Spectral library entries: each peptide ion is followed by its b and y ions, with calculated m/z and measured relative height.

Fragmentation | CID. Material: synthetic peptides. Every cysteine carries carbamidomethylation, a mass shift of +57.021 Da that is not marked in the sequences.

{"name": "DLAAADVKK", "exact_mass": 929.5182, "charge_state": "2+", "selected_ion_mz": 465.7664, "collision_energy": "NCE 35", "peaks": [[147.113,40,"y1"],[229.118,330,"b2"],[275.208,40,"y2"],[300.155,170,"b3"],[316.192,20,"y6^2"],[351.711,250,"y7^2"],[371.193,80,"b4"],[374.276,160,"y3"],[408.253,420,"y8^2"],[442.230,50,"b5"],[489.303,130,"y4"],[557.257,110,"b6"],[560.340,430,"y5"],[631.377,629,"y6"],[656.325,90,"b7"],[702.414,999,"y7"],[784.420,40,"b8"]]}

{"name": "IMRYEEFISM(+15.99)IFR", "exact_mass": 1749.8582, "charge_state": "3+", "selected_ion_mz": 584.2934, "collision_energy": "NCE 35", "peaks": [[175.119,50,"y1"],[201.120,30,"b3^2"],[282.652,10,"b4^2"],[291.657,10,"y4^2"],[322.187,280,"y2"],[335.173,220,"y5^2"],[347.173,20,"b5^2"],[391.715,180,"y6^2"],[401.233,20,"b3"],[411.694,40,"b6^2"],[435.271,250,"y3"],[465.249,120,"y7^2"],[485.229,370,"b7^2"],[529.771,140,"y8^2"],[541.771,679,"b8^2"],[564.296,100,"b4"],[594.292,20,"y9^2"],[658.804,200,"b10^2"],[669.339,999,"y5"],[675.824,10,"y10^2"],[693.339,30,"b5"],[715.346,190,"b11^2"],[753.874,50,"y11^2"],[782.423,190,"y6"],[788.881,120,"b12^2"],[819.394,30,"y12^2"],[822.381,130,"b6"],[929.491,20,"y7"],[969.450,290,"b7"],[1082.534,110,"b8"]]}

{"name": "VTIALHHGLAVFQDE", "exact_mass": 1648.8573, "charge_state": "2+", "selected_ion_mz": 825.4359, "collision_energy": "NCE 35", "peaks": [[385.245,20,"b4"],[391.146,150,"y3"],[471.780,20,"b9^2"],[498.329,10,"b5"],[507.298,120,"b10^2"],[508.246,10,"y9^2"],[538.214,280,"y4"],[556.832,170,"b11^2"],[630.367,120,"b12^2"],[633.317,20,"y11^2"],[635.388,70,"b6"],[637.283,90,"y5"],[668.836,30,"y12^2"],[694.396,500,"b13^2"],[708.320,90,"y6"],[725.378,90,"y13^2"],[751.909,709,"b14^2"],[772.446,130,"b7"],[775.902,40,"y14^2"],[829.468,20,"b8"],[878.425,50,"y8"],[942.552,270,"b9"],[1013.589,350,"b10"],[1015.484,90,"y9"],[1112.657,999,"b11"],[1152.543,130,"y10"],[1259.726,310,"b12"],[1265.627,60,"y11"],[1336.664,50,"y12"],[1387.784,30,"b13"],[1449.749,20,"y13"]]}

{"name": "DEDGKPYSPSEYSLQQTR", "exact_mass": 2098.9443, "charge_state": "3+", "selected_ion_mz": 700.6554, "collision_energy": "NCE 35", "peaks": [[245.077,90,"b2"],[266.646,20,"y4^2"],[273.114,10,"b5^2"],[276.167,190,"y2"],[321.640,30,"b6^2"],[323.188,50,"y5^2"],[360.104,50,"b3"],[366.704,100,"y6^2"],[403.172,20,"b7^2"],[404.225,420,"y3"],[417.125,100,"b4"],[446.688,70,"b8^2"],[448.235,130,"y7^2"],[495.214,220,"b9^2"],[512.757,330,"y8^2"],[532.284,999,"y4"],[538.730,70,"b10^2"],[545.220,260,"b5"],[556.273,90,"y9^2"],[603.251,360,"b11^2"],[604.799,579,"y10^2"],[642.273,120,"b6"],[645.368,559,"y5"],[648.315,350,"y11^2"],[684.783,380,"b12^2"],[728.299,270,"b13^2"],[729.847,30,"y12^2"],[732.400,719,"y6"],[778.373,210,"y13^2"],[784.841,260,"b14^2"],[805.336,150,"b7"],[842.420,50,"y14^2"],[848.870,210,"b15^2"],[870.931,90,"y15^2"],[892.368,390,"b8"],[895.463,320,"y7"],[912.900,200,"b16^2"],[928.445,420,"y16^2"],[963.424,230,"b17^2"],[989.421,40,"b9"],[992.966,20,"y17^2"],[1024.506,130,"y8"],[1076.453,60,"b10"],[1111.538,40,"y9"],[1205.496,140,"b11"],[1208.591,20,"y10"],[1368.559,30,"b12"],[1455.591,40,"b13"],[1568.675,20,"b14"]]}

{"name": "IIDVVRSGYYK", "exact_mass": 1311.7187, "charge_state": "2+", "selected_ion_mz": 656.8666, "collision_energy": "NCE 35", "peaks": [[227.175,120,"b2"],[310.176,180,"y2"],[342.202,290,"b3"],[436.735,20,"y7^2"],[441.271,90,"b4"],[473.239,60,"y3"],[486.269,689,"y8^2"],[530.261,50,"y4"],[540.339,30,"b5"],[543.783,729,"y9^2"],[583.814,50,"b10^2"],[600.325,799,"y10^2"],[617.293,210,"y5"],[696.440,170,"b6"],[773.394,220,"y6"],[783.472,50,"b7"],[840.494,110,"b8"],[872.462,400,"y7"],[971.531,200,"y8"],[1003.557,609,"b9"],[1086.558,999,"y9"],[1166.620,559,"b10"],[1199.642,40,"y10"]]}